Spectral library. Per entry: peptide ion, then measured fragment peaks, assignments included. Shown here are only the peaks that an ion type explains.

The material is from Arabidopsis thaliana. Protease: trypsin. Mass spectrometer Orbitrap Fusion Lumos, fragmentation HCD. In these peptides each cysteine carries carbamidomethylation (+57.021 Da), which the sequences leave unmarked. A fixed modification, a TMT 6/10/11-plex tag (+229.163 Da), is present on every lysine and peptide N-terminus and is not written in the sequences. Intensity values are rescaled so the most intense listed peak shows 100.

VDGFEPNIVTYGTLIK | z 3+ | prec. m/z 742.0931
120.081	22	imm(F)
136.076	25	imm(Y)
184.108	6	PN-28 internal
201.124	7	VT internal
212.103	33	PN internal
230.170	28	intact tag
237.123	6	TY-28 internal
265.119	5	TY internal
325.187	8	PNI internal
329.239	10	b1
376.277	74	y1
444.268	8	b2
489.361	78	y2
602.445	22	y3
648.357	22	b4
703.491	11	y4
749.403	13	a5
760.514	38	y5
777.400	100	b5
905.570	7	y6-18
923.578	16	y6
960.498	6	a7
971.466	5	b7-17
988.496	77	b7
1006.615	11	y7-18
1024.627	15	y7
1073.585	5	a8
1101.579	23	b8
1200.648	7	b9
1201.650	8	b9+i
1283.680	7	b10-18
Confidence: 99%

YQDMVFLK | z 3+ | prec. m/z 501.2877
120.081	50	imm(F)
136.076	5	imm(Y)
230.170	35	intact tag
376.276	81	y1
393.234	5	b1
489.361	50	y2
521.293	7	b2
636.320	100	b3
636.429	49	y3
735.498	5	y4
739.364	5	a4
767.360	61	b4
838.434	7	a5
866.429	25	b5
1013.498	5	b6
Confidence: 99%

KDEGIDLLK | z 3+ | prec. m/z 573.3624
230.171	32	intact tag
294.219	3	b1(2+)
351.732	74	b2(2+)
376.277	64	y1
416.254	17	b3(2+)
444.765	22	b4(2+)
489.361	23	y2
501.307	13	b5(2+)
558.821	100	b6(2+)
567.359	10	precursor-18(3+)
567.694	17	precursor-18(3+)+i
602.446	41	y3
615.363	29	b7(2+)
671.905	14	b8(2+)
702.458	6	b2
717.474	24	y4
830.559	3	y5
887.578	12	y6
998.612	4	y7-18
1016.622	24	y7
1116.633	8	b6
1131.649	4	y8
1229.715	3	b7
1342.799	3	b8
1343.809	3	b8+i
Confidence: 99%

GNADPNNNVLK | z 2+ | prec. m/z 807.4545
229.093	1	NN internal
230.170	30	intact tag
259.197	1	a1
287.191	4	b1
326.147	1	PNN internal
328.163	1	NNV internal
359.249	1	y1-17
373.240	4	a2
376.276	28	y1
401.235	9	b2
440.190	4	PNNN internal
444.277	8	a3
472.272	9	b3
489.361	18	y2
514.309	2	y7(2+)
539.257	3	PNNNV internal
570.273	3	b4-17
587.299	100	b4
588.429	5	y3
684.353	2	b5
685.444	1	y4-17
702.472	7	y4
798.388	3	b6
798.454	3	precursor-18(2+)
798.943	17	precursor-17(2+)
816.515	6	y5
912.437	5	b7
930.557	4	y6
998.486	2	a8
1009.451	2	b8-17
1010.583	7	y7-17
1026.480	10	b8
1027.610	50	y7
1097.555	3	a9
1125.551	7	b9
1142.635	3	y8
1213.669	2	y9
1238.631	7	b10
Confidence: 99%

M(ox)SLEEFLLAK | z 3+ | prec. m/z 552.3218
120.081	73	imm(F)
201.123	4	SL internal
215.139	4	LE-28 internal
230.170	26	intact tag
243.134	4	LE internal
259.093	5	EE internal
376.276	75	y1
447.313	100	y2
560.398	69	y3
642.365	4	b4-64
673.482	12	y4
706.365	19	b4
771.411	19	b5-64
807.409	4	a5
835.408	81	b5
918.479	17	b6-64
954.482	6	a6
982.476	58	b6
1031.562	7	b7-64
1095.562	14	b7
Confidence: 99%